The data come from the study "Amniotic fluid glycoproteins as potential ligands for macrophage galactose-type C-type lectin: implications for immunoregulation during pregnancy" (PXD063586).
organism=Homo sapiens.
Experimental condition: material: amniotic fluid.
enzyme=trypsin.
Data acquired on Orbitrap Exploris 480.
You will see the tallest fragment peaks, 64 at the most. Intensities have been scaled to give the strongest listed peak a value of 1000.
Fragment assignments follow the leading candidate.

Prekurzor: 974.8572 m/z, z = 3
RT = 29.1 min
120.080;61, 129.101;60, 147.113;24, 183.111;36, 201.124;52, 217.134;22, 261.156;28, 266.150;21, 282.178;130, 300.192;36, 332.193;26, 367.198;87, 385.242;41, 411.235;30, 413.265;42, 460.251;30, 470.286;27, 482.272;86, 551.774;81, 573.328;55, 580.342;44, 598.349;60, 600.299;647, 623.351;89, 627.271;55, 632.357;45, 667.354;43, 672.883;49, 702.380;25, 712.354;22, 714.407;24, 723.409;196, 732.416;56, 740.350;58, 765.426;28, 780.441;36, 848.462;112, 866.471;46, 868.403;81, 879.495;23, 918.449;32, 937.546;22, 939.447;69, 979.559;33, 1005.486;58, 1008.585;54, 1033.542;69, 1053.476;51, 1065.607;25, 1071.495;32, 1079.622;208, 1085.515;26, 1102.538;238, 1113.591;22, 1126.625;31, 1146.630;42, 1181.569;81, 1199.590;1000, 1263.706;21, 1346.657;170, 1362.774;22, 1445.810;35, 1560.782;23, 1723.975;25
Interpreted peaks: 120.080 = imm(F), 129.101 = y1-H2O, 147.113 = y1, 183.111 = b2-H2O, 201.124 = b2, 261.156 = y2, 282.178 = b3-H2O, 300.192 = b3, 332.193 = y3, 411.235 = int(QPK(cam)), 460.251 = y4, 482.272 = int(QPK(cam)A), 551.774 = y10++, 580.342 = b6-H2O, 600.299 = y11++, 623.351 = b12-H2O++, 632.357 = b12++, 672.883 = b13-H2O++, 702.380 = y6, 723.409 = b14-H2O++, 732.416 = b14++, 780.441 = b15-NH3++, 918.449 = y8, 1005.486 = y9, 1065.607 = b10, 1085.515 = y10-NH3, 1102.538 = y10, 1199.590 = y11, 1263.706 = b12, 1346.657 = y12, 1362.774 = b13, 1445.810 = b14-H2O, 1560.782 = y14, 1723.975 = b16
Likeliest peptide: VTVLGQPK(cam)ANPTVTLFPPSSEELQANK, moderate
Neutral mass: 2921.550 Da